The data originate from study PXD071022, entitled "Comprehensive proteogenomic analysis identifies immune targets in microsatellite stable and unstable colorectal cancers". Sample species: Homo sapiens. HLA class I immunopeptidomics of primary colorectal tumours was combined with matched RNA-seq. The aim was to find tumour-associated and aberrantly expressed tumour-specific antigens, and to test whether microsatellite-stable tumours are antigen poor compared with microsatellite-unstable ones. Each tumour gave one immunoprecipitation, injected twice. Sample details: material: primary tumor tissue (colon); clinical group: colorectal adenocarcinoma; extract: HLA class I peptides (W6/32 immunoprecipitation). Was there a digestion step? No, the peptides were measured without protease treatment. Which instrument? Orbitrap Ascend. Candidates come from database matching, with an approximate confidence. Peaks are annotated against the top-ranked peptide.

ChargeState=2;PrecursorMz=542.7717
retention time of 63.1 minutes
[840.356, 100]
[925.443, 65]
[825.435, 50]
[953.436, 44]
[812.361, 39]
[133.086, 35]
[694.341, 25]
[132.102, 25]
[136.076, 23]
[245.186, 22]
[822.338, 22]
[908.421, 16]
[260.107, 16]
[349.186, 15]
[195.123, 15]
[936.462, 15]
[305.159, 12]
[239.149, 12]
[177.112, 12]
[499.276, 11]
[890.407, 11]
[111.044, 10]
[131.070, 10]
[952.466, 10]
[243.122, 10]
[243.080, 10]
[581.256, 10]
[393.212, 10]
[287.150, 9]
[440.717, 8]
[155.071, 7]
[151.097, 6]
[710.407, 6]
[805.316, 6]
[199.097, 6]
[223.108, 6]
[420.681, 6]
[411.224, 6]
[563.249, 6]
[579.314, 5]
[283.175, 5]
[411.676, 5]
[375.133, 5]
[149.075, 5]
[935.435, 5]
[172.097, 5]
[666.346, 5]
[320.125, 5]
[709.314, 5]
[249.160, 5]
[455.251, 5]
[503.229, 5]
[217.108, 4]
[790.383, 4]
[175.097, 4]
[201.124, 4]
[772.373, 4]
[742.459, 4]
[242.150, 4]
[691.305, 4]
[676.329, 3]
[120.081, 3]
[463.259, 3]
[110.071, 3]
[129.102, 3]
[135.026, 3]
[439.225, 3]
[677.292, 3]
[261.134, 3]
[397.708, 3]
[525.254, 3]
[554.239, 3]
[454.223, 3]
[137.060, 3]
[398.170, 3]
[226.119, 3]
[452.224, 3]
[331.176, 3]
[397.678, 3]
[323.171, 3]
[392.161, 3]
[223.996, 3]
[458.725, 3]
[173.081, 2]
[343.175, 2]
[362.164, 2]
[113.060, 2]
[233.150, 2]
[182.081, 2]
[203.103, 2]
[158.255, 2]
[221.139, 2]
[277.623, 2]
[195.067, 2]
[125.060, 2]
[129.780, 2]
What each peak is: 840.356 = b7, 925.443 = a8, 825.435 = y7, 953.436 = b8, 812.361 = a7, 132.102 = y1, 136.076 = Imm-Y, 245.186 = y2, 822.338 = b7-H2O, 260.107 = b2, 936.462 = y8-NH3, 243.080 = b2-NH3, 710.407 = y6, 420.681 = b7++, 411.676 = b7-H2O++, 375.133 = b3, 935.435 = b8-H2O, 503.229 = b4, 677.292 = b6
Top hit: MQDKSSYLL
Chance of being right: 99%
Formula: C47H77N11O16S
Precursor mass error: +1.7 ppm
Bonds covered: 6 of 8
Source protein: Dedicator of cytokinesis protein 9 (DOCK9, Q9BZ29)
Position in protein: 253-261
Organism: Homo sapiens